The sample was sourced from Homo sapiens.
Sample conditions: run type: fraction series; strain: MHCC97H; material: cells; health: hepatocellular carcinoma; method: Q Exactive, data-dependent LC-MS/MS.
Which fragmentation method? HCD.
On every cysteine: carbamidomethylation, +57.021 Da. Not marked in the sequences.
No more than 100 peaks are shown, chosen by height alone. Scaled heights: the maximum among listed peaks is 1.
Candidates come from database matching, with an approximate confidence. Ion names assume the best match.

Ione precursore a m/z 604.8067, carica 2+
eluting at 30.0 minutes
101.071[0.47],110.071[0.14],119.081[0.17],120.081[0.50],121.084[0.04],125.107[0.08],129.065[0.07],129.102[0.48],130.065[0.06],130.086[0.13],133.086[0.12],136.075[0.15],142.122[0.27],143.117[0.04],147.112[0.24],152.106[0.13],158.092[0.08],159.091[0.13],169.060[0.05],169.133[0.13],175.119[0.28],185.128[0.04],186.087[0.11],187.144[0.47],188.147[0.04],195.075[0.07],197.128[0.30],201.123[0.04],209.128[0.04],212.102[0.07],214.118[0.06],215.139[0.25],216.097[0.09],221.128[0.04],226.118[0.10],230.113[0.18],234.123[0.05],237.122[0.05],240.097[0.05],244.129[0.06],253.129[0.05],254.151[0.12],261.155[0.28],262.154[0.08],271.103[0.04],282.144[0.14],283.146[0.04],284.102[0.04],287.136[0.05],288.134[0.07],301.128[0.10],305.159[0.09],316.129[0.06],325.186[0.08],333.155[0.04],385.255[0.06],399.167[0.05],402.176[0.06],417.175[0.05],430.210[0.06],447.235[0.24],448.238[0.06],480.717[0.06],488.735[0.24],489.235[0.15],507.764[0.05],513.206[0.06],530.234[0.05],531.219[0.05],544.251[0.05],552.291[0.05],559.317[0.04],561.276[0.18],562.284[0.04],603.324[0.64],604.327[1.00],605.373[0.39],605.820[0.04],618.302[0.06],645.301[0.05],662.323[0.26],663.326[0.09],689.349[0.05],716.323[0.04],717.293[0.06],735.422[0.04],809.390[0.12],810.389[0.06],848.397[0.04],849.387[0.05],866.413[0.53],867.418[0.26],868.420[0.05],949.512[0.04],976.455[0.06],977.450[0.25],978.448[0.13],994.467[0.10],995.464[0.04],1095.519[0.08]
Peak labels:
m/z 147.11: y1+
m/z 261.16: y2+
m/z 447.24: y3+
m/z 561.28: y4+
m/z 662.32: y5+
m/z 809.39: y6+
m/z 866.41: y7+
m/z 994.47: y8+
m/z 1095.52: y9+
m/z 215.14: b2+
m/z 129.10: y1-H2O+
m/z 130.09: y1-NH3+
m/z 244.13: y2-NH3+
m/z 430.21: y3-NH3+
m/z 544.25: y4-NH3+
m/z 645.30: y5-NH3+
m/z 848.40: y7-H2O+
m/z 849.39: y7-NH3+
m/z 976.46: y8-H2O+
m/z 977.45: y8-NH3+
m/z 488.74: y8-H2O++
m/z 197.13: b2-H2O+
m/z 325.19: b3-H2O+
m/z 187.14: a2+
m/z 158.09: internal-QG-CO
m/z 186.09: internal-QG
m/z 212.10: internal-TQ-H2O
m/z 216.10: internal-TN
m/z 230.11: internal-TQ
m/z 287.14: internal-TQG
m/z 301.13: internal-NW
m/z 333.16: internal-QGF
m/z 402.18: internal-TNW
m/z 101.07: Q immonium
m/z 120.08: F immonium
m/z 159.09: W immonium
m/z 121.08: F immonium 13C
m/z 188.15: a2+ 13C
m/z 448.24: y3+ 13C
m/z 489.24: y8-H2O++ 13C
m/z 562.28: y4+ 13C
m/z 663.33: y5+ 13C
m/z 810.39: y6+ 13C
m/z 867.42: y7+ 13C
m/z 868.42: y7+ 13C2
m/z 978.45: y8-NH3+ 13C
m/z 995.46: y8+ 13C
Peptide call: LTQGFTNWNK
Confidence in the match: confident
Molecular formula: C55H81N15O16
Intensity explained: 56%
From protein: SWI/SNF-related matrix-associated actin-dependent regulator of chromatin subfamily A member 5 (SMARCA5, O60264)
Protein positions: 838-847
Species: Homo sapiens
Observed mass: 1207.599 Da
Order not fixed by the main ion series: none